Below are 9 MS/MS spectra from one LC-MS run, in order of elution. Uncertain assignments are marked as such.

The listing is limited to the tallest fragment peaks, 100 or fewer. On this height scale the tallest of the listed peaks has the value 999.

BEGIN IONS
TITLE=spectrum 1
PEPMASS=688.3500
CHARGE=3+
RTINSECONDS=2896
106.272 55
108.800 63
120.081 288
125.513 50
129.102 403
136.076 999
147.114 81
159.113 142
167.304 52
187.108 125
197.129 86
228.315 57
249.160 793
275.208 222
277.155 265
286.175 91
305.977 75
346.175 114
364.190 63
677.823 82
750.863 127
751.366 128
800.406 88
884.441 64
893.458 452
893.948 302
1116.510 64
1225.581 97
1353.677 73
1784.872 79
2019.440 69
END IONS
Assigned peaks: 136.08 -> imm. Y, 249.16 -> a2+, 893.46 -> y14++, 129.10 -> y1-H2O+, 120.08 -> imm. F, 277.16 -> b2+, 275.21 -> y2+, 751.37 -> y11++ 13C, 750.86 -> y11++, 187.11 -> y3-NH3++, 346.18 -> b3-H2O+, 1225.58 -> y9+, 800.41 -> y12++, 147.11 -> y1+, 1353.68 -> b11+, 884.44 -> y14-H2O++, 364.19 -> b3+
Suggested sequence: LYSVVFQEIC(cam)NRYDKK selected as M+1
Confidence: 0.90
Other contenders: n/a

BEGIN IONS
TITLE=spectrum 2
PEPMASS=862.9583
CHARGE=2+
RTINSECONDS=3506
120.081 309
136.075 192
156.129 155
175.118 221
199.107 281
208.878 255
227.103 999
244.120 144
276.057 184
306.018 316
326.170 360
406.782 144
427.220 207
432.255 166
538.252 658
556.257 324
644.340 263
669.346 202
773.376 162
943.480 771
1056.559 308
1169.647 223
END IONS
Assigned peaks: 227.10 -> b2+, 943.48 -> y8+, 538.25 -> b5-H2O+, 326.17 -> b3+, 556.26 -> b5+, 1056.56 -> y9+, 199.11 -> a2+, 644.34 -> y5+, 1169.65 -> y10+, 427.22 -> b4+, 669.35 -> b6+, 432.26 -> y3+, 773.38 -> y6+
Suggested sequence: (+26)-EAVTEILGIEPDREK
Confidence: 0.90
Other contenders: n/a

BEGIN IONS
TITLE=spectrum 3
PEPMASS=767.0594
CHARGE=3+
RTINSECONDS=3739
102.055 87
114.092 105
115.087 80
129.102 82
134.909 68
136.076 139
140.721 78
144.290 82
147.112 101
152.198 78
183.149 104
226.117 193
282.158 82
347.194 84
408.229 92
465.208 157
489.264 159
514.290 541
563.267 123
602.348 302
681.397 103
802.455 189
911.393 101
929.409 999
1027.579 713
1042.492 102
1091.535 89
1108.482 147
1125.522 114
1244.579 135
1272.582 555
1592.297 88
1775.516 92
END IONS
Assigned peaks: 929.41 -> b7+, 1027.58 -> y10+, 1272.58 -> b10+, 514.29 -> y10++, 602.35 -> y6+, 226.12 -> internal PQ, 802.46 -> y8+, 489.26 -> y5+, 465.21 -> b7++, 1244.58 -> a10+, 563.27 -> b9-H2O++, 1125.52 -> b9-H2O+, 114.09 -> a1+, 1042.49 -> b8+, 147.11 -> y1+, 911.39 -> b7-H2O+, 102.06 -> imm. E, 347.19 -> y3+, 129.10 -> y1-H2O+
Suggested sequence: (ac)-VWSRNEDITEPQSILAAAEK
Confidence: 0.35
Other contenders: something else (0.65)

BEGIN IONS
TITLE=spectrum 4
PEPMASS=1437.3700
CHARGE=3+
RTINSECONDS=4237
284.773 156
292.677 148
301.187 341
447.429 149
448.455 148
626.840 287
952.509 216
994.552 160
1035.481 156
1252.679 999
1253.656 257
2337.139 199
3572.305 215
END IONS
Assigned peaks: 1252.68 -> y12+, 301.19 -> y3+, 626.84 -> y12++
Suggested sequence: VRSPVSGILFNNEM(ox)DDFSSPSITNEFGVPPSPANFIQPGK selected as M+2
Confidence: 0.35
Other contenders: VRSPVSGILFNNEM(ox)DDFSSPSITN(deam)EFGVPPSPANFIQPGK selected as M+1 (0.10); VRSPVSGILFNN(deam)EM(ox)DDFSSPSITNEFGVPPSPANFIQPGK selected as M+1 (0.10); VRSPVSGILFN(deam)NEM(ox)DDFSSPSITNEFGVPPSPANFIQPGK selected as M+1 (0.10); something else (0.35)
Deamidation and a 13C precursor both add about 1 Da.

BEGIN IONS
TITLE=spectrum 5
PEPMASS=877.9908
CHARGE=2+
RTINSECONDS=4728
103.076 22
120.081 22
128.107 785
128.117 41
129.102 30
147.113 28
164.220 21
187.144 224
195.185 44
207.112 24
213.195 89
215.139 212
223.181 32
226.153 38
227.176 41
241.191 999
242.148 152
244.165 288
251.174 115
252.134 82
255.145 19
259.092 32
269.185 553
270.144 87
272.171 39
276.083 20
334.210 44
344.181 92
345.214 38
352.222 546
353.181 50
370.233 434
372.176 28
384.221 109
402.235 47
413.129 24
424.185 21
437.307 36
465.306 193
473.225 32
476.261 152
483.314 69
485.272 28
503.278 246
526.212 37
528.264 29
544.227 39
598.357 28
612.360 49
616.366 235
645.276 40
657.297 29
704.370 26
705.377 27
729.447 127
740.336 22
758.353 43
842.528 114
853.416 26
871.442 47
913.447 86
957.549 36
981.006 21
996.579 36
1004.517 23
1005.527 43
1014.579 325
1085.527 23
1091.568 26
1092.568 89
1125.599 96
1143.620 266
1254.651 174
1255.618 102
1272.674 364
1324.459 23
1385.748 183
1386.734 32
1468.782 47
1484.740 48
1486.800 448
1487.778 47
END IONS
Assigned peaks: 241.19 -> a2+, 128.11 -> a1+, 269.19 -> b2+, 352.22 -> b3-H2O+, 1486.80 -> y14+, 370.23 -> b3+, 1272.67 -> y12+, 1014.58 -> y10+, 244.17 -> y2+, 1143.62 -> y11+, 503.28 -> y5+, 616.37 -> y6+, 187.14 -> internal IT-CO, 215.14 -> internal IT, 465.31 -> b4-H2O+, 1385.75 -> y13+, 1254.65 -> y12-H2O+, 729.45 -> y7+, 251.17 -> b2-H2O+, 842.53 -> y8+, 384.22 -> y4-H2O+, 1255.62 -> y12-NH3+, 1125.60 -> y11-H2O+, 344.18 -> internal TLE, 913.45 -> b8+, 483.31 -> b4+, 612.36 -> b5+, 1468.78 -> y14-H2O+, 402.24 -> y4+, 227.18 -> internal II, 345.21 -> y3+, 226.15 -> y2-H2O+, 957.55 -> y9+, 996.58 -> y10-H2O+, 473.23 -> internal TLEE, 259.09 -> internal EE, 129.10 -> y1-H2O+, 485.27 -> y5-H2O+, 147.11 -> y1+, 372.18 -> internal LEE, 598.36 -> y6-H2O+
Suggested sequence: (ac)-IITLEEGDIILTGTPK
Confidence: 0.80
Other contenders: something else (0.20)

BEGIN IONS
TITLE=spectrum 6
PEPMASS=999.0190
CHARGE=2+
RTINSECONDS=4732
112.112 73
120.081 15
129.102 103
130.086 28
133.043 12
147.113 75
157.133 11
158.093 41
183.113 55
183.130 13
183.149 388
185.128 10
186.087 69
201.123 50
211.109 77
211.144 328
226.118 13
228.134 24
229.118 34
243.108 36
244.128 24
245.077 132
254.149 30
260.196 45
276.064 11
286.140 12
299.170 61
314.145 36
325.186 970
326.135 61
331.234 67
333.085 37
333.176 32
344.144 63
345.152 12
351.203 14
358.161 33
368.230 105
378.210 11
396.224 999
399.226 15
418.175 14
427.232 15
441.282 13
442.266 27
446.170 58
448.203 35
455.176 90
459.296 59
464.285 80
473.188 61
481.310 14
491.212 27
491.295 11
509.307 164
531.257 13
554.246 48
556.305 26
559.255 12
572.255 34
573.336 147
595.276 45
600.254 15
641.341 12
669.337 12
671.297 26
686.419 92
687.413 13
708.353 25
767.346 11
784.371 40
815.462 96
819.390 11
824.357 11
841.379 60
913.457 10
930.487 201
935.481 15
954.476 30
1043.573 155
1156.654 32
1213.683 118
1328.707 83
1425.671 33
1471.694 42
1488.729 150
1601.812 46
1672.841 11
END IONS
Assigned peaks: 396.22 -> b4+, 325.19 -> b3+, 183.15 -> a2+, 211.14 -> b2+, 930.49 -> y8+, 509.31 -> b5+, 1043.57 -> y9+, 1488.73 -> y13+, 573.34 -> y5+, 245.08 -> internal DE, 1213.68 -> y11+, 368.23 -> a4+, 129.10 -> y1-H2O+, 815.46 -> y7+, 686.42 -> y6+, 1328.71 -> y12+, 147.11 -> y1+, 186.09 -> internal NA, 331.23 -> y3+, 299.17 -> internal LNA, 841.38 -> b8+, 459.30 -> y4+, 446.17 -> internal LC(cam)DG, 201.12 -> internal ID-CO, 1601.81 -> y14+, 260.20 -> y2+, 1471.69 -> y13-NH3+, 158.09 -> internal NA-CO, 784.37 -> b7+, 333.09 -> internal C(cam)DG, 314.15 -> internal NQA, 243.11 -> internal NQ, 229.12 -> internal ID, 358.16 -> internal IDE, 1156.65 -> y10+, 954.48 -> b9+, 130.09 -> y1-NH3+, 442.27 -> y4-NH3+, 556.31 -> y5-NH3+, 228.13 -> internal LN, 427.23 -> internal LNQA, 399.23 -> internal DGLI, 481.31 -> a5+, 441.28 -> y4-H2O+, 133.04 -> imm. C(cam), 286.14 -> internal DGL, 669.34 -> b6+, 641.34 -> a6+, 276.06 -> internal C(cam)D, 767.35 -> b7-NH3+, 1672.84 -> y15+, 824.36 -> b8-NH3+, 378.21 -> b4-H2O+, 491.30 -> b5-H2O+, 157.13 -> internal AL-CO, 185.13 -> internal AL, 913.46 -> y8-NH3+
Suggested sequence: (+26)-ALNALC(cam)DGLIDELNQALK
Confidence: 0.85
Other contenders: something else (0.15)

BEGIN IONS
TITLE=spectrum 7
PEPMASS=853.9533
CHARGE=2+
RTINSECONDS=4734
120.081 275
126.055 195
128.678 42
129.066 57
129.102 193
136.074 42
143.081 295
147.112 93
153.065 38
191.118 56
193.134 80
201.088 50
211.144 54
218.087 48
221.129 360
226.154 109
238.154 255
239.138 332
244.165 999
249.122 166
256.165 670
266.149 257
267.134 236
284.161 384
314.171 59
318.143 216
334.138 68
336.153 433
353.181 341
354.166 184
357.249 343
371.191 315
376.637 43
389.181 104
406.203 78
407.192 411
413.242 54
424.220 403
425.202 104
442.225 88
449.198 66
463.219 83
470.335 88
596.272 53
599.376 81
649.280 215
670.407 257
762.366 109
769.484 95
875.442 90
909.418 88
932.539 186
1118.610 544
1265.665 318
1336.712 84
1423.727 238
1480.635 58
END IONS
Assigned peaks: 244.17 -> y2+, 256.17 -> a2+, 1118.61 -> y10+, 424.22 -> b4-H2O+, 284.16 -> b2+, 357.25 -> y3+, 353.18 -> b3-H2O+, 1265.67 -> y11+, 371.19 -> b3+, 143.08 -> a1+, 120.08 -> imm. F, 266.15 -> b2-H2O+, 670.41 -> y6+, 1423.73 -> y13+, 267.13 -> b2-NH3+, 129.10 -> y1-H2O+, 932.54 -> y8+, 354.17 -> b3-NH3+, 226.15 -> y2-H2O+, 425.20 -> b4-NH3+, 769.48 -> y7+, 147.11 -> y1+, 442.23 -> b4+, 470.34 -> y4+, 1336.71 -> y12+, 463.22 -> internal EYVA, 599.38 -> y5+, 334.14 -> internal FGE, 314.17 -> internal AEI, 413.24 -> internal VAEI, 211.14 -> internal LP, 201.09 -> internal AE, 136.07 -> imm. Y
Suggested sequence: (ac)-QLSAFGEYVAEILPK
Confidence: 0.45
Other contenders: something else (0.55)

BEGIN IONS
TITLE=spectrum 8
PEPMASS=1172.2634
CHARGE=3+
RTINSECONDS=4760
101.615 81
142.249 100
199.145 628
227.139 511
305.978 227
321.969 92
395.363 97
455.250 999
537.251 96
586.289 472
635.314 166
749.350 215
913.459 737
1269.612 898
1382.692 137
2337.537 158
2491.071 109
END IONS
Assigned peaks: 455.25 -> b4+, 1269.61 -> y11+, 913.46 -> y8+, 199.15 -> a2+, 227.14 -> b2+, 586.29 -> b5+, 749.35 -> b6+, 635.31 -> y11++, 1382.69 -> y12+, 537.25 -> y9++
Suggested sequence: (ac)-ALIDMYIEGIADLGEM(ox)ILLLPVC(cam)PPEEKDAK
Confidence: 0.40
Other contenders: something else (0.60)

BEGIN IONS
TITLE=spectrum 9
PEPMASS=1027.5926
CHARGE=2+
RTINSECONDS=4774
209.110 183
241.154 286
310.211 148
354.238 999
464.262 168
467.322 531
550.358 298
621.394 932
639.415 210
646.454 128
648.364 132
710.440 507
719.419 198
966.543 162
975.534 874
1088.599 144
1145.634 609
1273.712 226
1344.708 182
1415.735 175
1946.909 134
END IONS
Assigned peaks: 354.24 -> b3+, 621.39 -> b6-H2O+, 975.53 -> y10+, 1145.63 -> y12+, 467.32 -> b4+, 710.44 -> b7+, 550.36 -> b5-H2O+, 241.15 -> b2+, 1273.71 -> y13+, 639.42 -> b6+, 719.42 -> y7+, 464.26 -> y4+, 966.54 -> b10+
Suggested sequence: (fo)-VIILTAAAQGIGQAAALAFAR
Confidence: 0.90
Other contenders: n/a

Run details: Species sampled: Homo sapiens. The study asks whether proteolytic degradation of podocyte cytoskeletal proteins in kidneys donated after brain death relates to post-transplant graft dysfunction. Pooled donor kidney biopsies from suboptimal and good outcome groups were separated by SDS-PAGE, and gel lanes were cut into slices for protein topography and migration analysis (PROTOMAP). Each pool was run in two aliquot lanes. Sample details: run type: fraction series; material: kidney cortex biopsy, pooled; fraction: gel slice 19. The sample was digested using trypsin. MS/MS acquired on Q Exactive HF.